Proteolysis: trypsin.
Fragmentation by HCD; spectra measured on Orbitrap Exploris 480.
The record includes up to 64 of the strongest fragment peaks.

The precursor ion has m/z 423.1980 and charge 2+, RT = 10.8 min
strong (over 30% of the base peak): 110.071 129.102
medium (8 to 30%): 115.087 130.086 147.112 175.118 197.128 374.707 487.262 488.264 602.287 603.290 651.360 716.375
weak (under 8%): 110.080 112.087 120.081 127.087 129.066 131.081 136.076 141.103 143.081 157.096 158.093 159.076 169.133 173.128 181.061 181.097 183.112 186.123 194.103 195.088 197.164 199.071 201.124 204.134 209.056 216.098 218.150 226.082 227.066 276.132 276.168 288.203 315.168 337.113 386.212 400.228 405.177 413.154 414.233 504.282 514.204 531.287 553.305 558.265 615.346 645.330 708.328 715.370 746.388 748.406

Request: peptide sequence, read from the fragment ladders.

The neutral mass of the precursor (m/z 423.1980, 2+) is 844.381 Da.

y series, read from the C-terminus, starting from water plus a proton (19.018):
y1 147.112: +128.094 = K
y2 204.134: +57.022 = G
y ion 708.328: +504.194 = a gap (residues unknown)
Last y -> MH+ (whole peptide): 137.06 = H

b series, reading in from the N-terminus, initial value a proton (1.007):
b2 195.088: +194.081 = a gap (could be G + H, in either order)
b ion 413.154: +218.066 = a gap (could be A + M(+15.99), or M + S, in either order)
b ion 514.204: +101.050 = T
Going from the last b ion to the whole peptide (MH+ minus water): 313.17 = a gap (residues unknown)

Between the cleavages of b 195.088 and y 708.328, by the precursor mass: 57.02 = G
Between the cleavages of b 514.204 and y 204.134, by the precursor mass: 128.06 = Q

So far the sequence reads HG(218.066 Da)TQGK, with masses in place of the unread parts.

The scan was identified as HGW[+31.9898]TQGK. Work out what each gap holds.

218.066 = W[+31.9898] (calculated 218.069)
Whole peptide: calculated 844.383 Da, measured 844.381.

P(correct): 90%
Annotation: 129.10 y1-H2O | 110.07 immonium H | 147.11 y1 | 130.09 y1-NH3 | 204.13 y2 | 708.33 y6 | 195.09 b2 | 186.12 y2-H2O | 315.17 y3-NH3 | 413.15 b3 | 514.20 b4